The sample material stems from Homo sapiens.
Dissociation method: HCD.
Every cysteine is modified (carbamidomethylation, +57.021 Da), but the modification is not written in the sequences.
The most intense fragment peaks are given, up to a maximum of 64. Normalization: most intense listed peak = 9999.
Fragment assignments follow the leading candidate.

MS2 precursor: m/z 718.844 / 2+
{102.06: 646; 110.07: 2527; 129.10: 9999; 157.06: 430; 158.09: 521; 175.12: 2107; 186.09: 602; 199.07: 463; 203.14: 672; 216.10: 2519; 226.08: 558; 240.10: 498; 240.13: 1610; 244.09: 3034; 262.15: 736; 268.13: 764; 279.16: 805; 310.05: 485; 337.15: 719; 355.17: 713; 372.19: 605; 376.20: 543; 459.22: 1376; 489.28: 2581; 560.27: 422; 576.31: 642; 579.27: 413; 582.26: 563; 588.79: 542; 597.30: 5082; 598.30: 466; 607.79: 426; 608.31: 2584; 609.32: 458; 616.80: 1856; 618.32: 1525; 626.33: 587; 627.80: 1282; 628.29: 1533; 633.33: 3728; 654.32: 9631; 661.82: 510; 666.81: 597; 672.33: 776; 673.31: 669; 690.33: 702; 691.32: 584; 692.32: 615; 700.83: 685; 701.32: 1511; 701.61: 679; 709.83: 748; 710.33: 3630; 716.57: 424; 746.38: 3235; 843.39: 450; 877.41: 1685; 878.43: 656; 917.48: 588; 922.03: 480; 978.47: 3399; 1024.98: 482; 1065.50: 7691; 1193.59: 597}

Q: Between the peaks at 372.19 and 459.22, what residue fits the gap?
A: The interval measures 87.03 and matches serine (S), residue mass 87.03.

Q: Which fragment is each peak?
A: y1 175.12, y2 262.15, y3 376.20, y4 489.28, y5 618.32, y6 746.38, y7 877.41, y8 978.47, y9 1065.50, y10 1193.59, y10^2 597.30, y11^2 661.82, b2 244.09, b3 372.19, b4 459.22, b5 560.27, b6 691.32, y1-17 158.09, y10-17^2 588.79, b2-18 226.08, b3-17 355.17, b6-18 673.31, b6-18^2 337.15, b10-18^2 579.27, a2 216.10, precursor-18^2 709.83, precursor-17^2 710.33, imm(E) 102.06

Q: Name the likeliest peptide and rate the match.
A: {"NEKSTMQELNSR": "99%"}

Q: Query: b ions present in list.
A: b2, b3, b4, b5 and b6.

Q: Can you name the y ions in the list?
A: y1, y2, y3, y4, y5, y6, y7, y8, y9, y10 and y11.

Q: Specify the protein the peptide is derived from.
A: Keratin, type I cytoskeletal 9 (KRT9, P35527), residues 152 to 163.

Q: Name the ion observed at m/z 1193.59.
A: What appears at m/z 1193.59 is y10, namely the last 10 residues (KSTMQELNSR), charge 1+.